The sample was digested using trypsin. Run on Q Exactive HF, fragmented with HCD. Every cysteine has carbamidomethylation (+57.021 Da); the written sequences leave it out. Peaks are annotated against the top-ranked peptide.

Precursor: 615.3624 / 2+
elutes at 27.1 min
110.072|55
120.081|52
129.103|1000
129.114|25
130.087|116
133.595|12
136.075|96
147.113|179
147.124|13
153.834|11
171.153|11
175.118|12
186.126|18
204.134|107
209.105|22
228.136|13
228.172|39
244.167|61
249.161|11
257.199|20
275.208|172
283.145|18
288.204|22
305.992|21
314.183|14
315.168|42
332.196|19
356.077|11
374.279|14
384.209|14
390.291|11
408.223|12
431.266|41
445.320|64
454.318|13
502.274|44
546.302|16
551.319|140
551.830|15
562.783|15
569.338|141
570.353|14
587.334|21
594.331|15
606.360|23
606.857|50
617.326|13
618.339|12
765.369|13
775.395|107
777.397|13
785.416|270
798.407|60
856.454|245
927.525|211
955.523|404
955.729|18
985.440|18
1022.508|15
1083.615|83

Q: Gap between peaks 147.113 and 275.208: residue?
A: The spacing comes out at 128.095. That corresponds to lysine (K), residue mass 128.095.

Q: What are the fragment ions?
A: y1 (147.113) | y2 (275.208) | y3 (374.279) | y4 (445.320) | b4 (454.318) | b5 (569.338) | b7 (785.416) | b8 (856.454) | b9 (955.523) | b10 (1083.615) | y1-H2O (129.103) | y1-NH3 (130.087) | y2-H2O (257.199) | b7-H2O 2+ (384.209) | a1 (129.114) | a9 (927.525) | parent-H2O 2+ (606.360) | parent-NH3 2+ (606.857) | int(VK) (228.172)

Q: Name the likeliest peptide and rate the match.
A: RALLDTDAVKK
Posterior probability: 99%

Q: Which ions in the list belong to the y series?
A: y1, y2, y3 and y4.

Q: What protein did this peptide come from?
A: Nuclease SbcCD subunit C (sbcC, Q18AP3), residues 910 to 920.

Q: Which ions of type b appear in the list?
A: b4, b5, b7, b8, b9 and b10.

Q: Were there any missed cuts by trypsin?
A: 2, located after R1 and K10.